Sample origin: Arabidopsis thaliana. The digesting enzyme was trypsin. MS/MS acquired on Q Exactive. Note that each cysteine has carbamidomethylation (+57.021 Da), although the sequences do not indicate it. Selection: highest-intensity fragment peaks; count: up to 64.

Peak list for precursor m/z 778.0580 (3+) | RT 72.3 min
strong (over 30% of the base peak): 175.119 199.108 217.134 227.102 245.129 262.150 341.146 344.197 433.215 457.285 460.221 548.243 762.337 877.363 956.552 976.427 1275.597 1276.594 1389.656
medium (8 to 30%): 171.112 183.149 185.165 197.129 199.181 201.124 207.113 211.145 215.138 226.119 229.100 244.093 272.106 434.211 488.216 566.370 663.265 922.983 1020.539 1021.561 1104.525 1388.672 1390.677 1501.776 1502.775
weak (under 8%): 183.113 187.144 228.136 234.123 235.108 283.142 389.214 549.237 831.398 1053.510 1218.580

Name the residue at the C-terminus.
Arginine (R)

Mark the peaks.
| m/z | ion |
|---|---|
| 175.119 | y1 |
| 262.150 | y2 |
| 433.215 | y4 |
| 548.243 | y5 |
| 663.265 | y6 |
| 762.337 | y7 |
| 877.363 | y8 |
| 976.427 | y9 |
| 1104.525 | y10 |
| 1218.580 | y11 |
| 1275.597 | y12 |
| 1388.672 | y13 |
| 1501.776 | y14 |
| 922.983 | y17++ |
| 227.102 | b2 |
| 341.146 | b3 |
| 488.216 | b4 |
| 831.398 | b7 |
| 245.129 | y2-NH3 |
| 199.108 | a2 |
| 460.221 | a4 |
| 171.112 | internal IG |
| 244.093 | internal EN |
| 344.197 | internal PFV |
| 1276.594 | y12 isotope |

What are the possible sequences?
PENFPFVLIGNKVDVDDGNSR, probability 0.99

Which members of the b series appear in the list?
b2, b3, b4 and b7.

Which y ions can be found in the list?
y1, y2, y4, y5, y6, y7, y8, y9, y10, y11, y12, y13, y14 and y17.

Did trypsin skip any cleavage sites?
Cleavage was missed after K12, for a total of 1.